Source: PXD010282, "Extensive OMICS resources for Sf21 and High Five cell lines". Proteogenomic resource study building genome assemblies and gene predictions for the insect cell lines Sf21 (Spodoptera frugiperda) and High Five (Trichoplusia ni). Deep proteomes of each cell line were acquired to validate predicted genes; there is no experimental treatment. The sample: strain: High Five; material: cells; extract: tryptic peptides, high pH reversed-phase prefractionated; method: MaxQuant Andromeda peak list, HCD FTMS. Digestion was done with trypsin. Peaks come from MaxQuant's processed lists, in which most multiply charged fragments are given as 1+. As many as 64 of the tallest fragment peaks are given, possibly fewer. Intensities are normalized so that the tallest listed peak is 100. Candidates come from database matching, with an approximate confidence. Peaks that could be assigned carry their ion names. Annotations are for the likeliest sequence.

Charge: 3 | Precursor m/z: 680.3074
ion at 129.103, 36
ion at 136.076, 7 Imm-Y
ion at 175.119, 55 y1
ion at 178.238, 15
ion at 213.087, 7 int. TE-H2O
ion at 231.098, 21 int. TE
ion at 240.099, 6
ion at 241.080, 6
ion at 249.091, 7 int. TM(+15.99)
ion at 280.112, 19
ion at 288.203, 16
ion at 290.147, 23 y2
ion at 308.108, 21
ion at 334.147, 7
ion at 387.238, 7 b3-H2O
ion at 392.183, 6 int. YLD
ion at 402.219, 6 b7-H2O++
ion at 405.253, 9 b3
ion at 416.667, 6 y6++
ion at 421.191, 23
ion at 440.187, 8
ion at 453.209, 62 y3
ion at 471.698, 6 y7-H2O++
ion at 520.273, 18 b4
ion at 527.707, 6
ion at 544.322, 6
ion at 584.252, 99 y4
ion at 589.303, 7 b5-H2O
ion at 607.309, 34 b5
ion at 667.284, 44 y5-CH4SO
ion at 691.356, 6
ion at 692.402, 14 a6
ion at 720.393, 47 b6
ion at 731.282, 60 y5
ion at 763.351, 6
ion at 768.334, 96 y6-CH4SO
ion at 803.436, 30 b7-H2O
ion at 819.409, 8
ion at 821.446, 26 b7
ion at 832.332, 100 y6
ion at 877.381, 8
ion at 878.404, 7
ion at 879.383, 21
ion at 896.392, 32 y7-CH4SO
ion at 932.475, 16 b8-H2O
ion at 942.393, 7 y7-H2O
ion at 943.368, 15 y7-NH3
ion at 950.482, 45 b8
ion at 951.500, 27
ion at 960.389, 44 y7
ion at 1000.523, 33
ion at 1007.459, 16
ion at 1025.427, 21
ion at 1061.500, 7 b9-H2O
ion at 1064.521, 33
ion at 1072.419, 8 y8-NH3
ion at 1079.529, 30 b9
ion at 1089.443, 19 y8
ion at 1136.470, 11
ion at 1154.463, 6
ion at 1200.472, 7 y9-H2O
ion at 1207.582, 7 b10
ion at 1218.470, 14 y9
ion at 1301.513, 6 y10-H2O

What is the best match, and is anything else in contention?
KYLDSLTEEQTM(+15.99)MYDR [0.98]

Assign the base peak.
Peak at m/z 832.332, assigned y6: the last 6 residues (TMMYDR), charge 1+.

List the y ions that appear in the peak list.
y1, y2, y3, y4, y5, y6, y7, y8 and y9.